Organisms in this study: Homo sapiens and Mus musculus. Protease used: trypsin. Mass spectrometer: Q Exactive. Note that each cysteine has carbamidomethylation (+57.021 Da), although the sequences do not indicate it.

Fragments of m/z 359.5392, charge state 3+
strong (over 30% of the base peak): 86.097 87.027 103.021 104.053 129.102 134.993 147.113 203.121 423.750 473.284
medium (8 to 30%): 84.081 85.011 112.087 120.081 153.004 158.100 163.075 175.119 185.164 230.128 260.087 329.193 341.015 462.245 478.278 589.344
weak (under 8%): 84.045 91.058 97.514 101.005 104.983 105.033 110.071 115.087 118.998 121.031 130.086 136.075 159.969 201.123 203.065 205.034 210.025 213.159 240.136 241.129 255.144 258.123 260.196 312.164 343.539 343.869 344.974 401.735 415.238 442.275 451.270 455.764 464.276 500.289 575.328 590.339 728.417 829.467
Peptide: MVTRFLGPR
Probability: 0.99
Modified residues: none | Elemental formula: C48H81N15O11S | Backbone bonds with an ion: 6 of 8 | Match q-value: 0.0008
Assignments: {"86.097": "imm L/I", "104.053": "imm M", "112.087": "imm R-NH3", "120.081": "imm F", "175.119": "y1", "201.123": "int. VT", "203.121": "a2", "255.144": "y2-NH3", "312.164": "y3-NH3", "329.193": "y3", "415.238": "y7-NH3++", "423.750": "y7++", "442.275": "y4", "464.276": "y8-H2O++", "473.284": "y8++", "589.344": "y5", "728.417": "y6-NH3", "829.467": "y7-NH3"}